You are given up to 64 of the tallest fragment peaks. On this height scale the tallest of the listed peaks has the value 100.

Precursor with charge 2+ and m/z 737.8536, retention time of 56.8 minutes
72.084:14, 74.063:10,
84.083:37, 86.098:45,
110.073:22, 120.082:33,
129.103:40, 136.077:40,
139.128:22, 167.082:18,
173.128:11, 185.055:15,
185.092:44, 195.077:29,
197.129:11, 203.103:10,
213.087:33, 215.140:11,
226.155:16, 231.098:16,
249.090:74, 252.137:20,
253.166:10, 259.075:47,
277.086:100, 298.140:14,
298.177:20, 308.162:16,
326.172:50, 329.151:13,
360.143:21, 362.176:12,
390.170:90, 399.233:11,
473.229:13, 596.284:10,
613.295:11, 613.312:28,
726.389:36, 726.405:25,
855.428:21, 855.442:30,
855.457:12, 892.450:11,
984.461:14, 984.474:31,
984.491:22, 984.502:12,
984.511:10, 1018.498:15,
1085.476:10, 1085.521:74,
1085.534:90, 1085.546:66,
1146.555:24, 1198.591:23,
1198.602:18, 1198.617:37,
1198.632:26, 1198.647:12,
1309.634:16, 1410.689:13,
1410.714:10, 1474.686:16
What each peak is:
immonium L/I: 86.098
immonium F: 120.082
immonium Y: 136.077
internal-IT-H2O: 197.129
internal-TE-CO: 203.103
b2-CH4SO: 213.087
internal-IT: 215.140
internal-TE: 231.098
a2: 249.090
b2-H2O: 259.075
b2: 277.086
b3-CH4SO: 326.172
y2: 329.151
internal-TEE: 360.143
a3: 362.176
b3: 390.170
internal-EITE: 473.229
y4-NH3: 596.284
y4: 613.312
y5: 726.389
y6: 855.442
y7: 984.474
b8: 1018.498
y8: 1085.521
b9: 1146.555
y9: 1198.617
b10: 1309.634
parent: 1474.686
Match: M(ox)EITEELRQYF
Match confidence: 0.99
PTMs: oxidation on M1; Formula: C65H99N15O22S; Explained intensity: 55%; Backbone bonds with an ion: 9 of 10; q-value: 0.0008; Protein match: Gem-associated protein 8 (GEMIN8, Q9NWZ8); Location: 137-147; Organism: Homo sapiens; Neutral mass: 1473.693 Da; Order taken from the database: M1-E2

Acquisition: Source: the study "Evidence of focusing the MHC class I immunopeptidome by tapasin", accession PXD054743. Taxonomy: Homo sapiens. The study asks whether the peptide-editing chaperone tapasin focuses the MHC class I peptide repertoire toward high-affinity ligands. MHC class I peptides were eluted from 721.220 cells engineered to express tapasin and one of three closely related allomorphs: HLA-B*44:02 (tapasin dependent), HLA-B*44:05 (tapasin independent) or HLA-B*44:05 W147A (tapasin dependent). The peptides of each line were fractionated into pools and analysed by mass spectrometry. Sample details: strain: LCL 721.220; material: B-lymphoblast cell line; genotype: HLA-B*44:02 with tapasin; extract: MHC class I immunoaffinity purified peptides, acid eluted; fraction: 7. Protease: none. Data acquired on TripleTOF 5600.